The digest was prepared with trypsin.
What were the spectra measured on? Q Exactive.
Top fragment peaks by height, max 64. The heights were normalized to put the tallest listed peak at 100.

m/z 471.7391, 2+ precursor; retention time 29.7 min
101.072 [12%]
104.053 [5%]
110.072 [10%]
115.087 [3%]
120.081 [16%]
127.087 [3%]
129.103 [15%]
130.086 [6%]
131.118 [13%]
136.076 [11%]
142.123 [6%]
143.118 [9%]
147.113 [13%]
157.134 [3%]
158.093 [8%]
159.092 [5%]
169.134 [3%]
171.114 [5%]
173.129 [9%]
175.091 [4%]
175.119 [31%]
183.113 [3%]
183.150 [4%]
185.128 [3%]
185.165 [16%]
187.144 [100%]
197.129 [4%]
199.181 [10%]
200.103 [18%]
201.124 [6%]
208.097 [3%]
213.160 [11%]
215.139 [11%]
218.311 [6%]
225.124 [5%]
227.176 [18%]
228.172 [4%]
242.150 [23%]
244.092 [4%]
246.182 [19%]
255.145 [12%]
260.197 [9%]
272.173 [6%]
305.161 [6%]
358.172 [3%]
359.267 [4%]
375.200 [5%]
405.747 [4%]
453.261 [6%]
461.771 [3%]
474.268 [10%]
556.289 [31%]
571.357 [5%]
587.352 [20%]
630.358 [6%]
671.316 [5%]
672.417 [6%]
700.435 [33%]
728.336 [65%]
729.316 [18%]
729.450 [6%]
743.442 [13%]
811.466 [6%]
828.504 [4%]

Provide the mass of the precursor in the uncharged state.
Subtract 1.00728 from the m/z and multiply the result by 2: 941.464 Da.

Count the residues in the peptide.
Its length is 8 residues.

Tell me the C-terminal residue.
Residue: arginine (R).

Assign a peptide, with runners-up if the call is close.
1. TIGDAYFR (0.99)

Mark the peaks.
y1 = 175.119, y4 = 556.289, y5 = 671.316, y6 = 728.336, b2 = 215.139, y1-17 = 158.093, y2-17 = 305.161, b2-18 = 197.129, a2 = 187.144, int GDA = 244.092, imm(F) = 120.081, imm(Y) = 136.076
Likely interfering peptide: LQIIVAER (2+, m/z 471.29): b2 = 242.150, y3 = 375.200, y4 = 474.268, y5 = 587.352, y6 = 700.435